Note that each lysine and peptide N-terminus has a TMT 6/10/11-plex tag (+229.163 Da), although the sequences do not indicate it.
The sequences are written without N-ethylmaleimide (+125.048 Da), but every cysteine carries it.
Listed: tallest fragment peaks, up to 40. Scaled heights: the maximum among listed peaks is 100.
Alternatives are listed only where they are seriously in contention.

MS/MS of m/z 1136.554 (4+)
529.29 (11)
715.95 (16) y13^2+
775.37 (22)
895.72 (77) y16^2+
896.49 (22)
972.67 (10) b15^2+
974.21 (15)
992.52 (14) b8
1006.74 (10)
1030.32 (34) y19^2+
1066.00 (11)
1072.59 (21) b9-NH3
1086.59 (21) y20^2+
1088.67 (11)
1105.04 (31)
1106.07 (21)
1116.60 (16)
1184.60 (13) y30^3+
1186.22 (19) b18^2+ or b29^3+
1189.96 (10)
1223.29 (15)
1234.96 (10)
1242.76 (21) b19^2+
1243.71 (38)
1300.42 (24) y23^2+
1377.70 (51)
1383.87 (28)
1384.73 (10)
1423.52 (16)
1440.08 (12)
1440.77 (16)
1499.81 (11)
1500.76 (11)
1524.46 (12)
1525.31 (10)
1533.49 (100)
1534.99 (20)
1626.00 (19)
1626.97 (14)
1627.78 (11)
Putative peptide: SNTGGQAFPQCVFDHWQILPGDPFDNSSRPSQVVAETR isolated at M+1
P(correct): 0.50
Observed mass: 4542.187 Da (M+1 peak)

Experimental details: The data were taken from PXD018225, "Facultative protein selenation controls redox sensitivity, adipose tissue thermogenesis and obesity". Derived from Mus musculus. Cleavage enzyme: trypsin. Spectra were acquired by CID fragmentation; the instrument was LTQ Orbitrap Velos. Fragment masses are of low resolution, good to about 0.5 m/z.